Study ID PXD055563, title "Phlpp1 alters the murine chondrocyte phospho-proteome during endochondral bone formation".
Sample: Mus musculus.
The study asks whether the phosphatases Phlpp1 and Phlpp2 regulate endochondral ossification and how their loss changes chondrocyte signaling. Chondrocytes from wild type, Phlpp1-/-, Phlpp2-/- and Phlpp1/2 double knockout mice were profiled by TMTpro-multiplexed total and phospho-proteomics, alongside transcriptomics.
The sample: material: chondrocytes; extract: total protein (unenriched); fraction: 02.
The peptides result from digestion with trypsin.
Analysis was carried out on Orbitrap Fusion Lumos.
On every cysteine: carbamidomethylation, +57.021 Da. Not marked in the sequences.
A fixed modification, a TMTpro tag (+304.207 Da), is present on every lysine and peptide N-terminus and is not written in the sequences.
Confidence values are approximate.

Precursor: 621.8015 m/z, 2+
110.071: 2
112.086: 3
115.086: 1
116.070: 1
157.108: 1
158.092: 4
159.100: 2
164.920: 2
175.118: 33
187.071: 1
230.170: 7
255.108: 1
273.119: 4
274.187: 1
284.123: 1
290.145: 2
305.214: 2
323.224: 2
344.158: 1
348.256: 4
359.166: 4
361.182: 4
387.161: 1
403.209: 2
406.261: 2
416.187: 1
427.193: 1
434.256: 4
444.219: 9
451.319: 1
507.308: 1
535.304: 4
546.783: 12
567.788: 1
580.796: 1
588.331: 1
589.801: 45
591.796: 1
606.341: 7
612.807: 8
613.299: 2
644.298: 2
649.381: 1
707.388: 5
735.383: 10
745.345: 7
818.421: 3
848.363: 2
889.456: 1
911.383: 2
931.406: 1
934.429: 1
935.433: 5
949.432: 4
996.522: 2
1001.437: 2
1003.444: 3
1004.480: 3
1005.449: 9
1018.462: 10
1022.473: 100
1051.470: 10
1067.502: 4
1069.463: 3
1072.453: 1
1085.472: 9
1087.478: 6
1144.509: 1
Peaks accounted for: y1 = 175.12, y2 = 290.15, y3 = 361.18, b1 = 434.26, b2 = 535.30, b3 = 606.34, b4 = 735.38, y1-H2O = 157.11, y1-NH3 = 158.09, y2-NH3 = 273.12, y3-NH3 = 344.16, y4-CH4SO = 444.22, y6-CH4SO = 644.30, y7-CH4SO = 745.35, b3-H2O = 588.33, b5-CH4SO = 818.42, b6-CH4SO = 889.46, b7-CH4SO = 1004.48, a1 = 406.26, a2 = 507.31, a4 = 707.39, parent-CH4SO²⁺ = 589.80, immonium R-NH3 = 112.09, whole tag = 305.21
Ranked matches:
  ETAEM(ox)ADR, confident
Monoisotopic mass: 1241.5883 Da | Cleavages seen: 7 of 7 | Organism: Mus musculus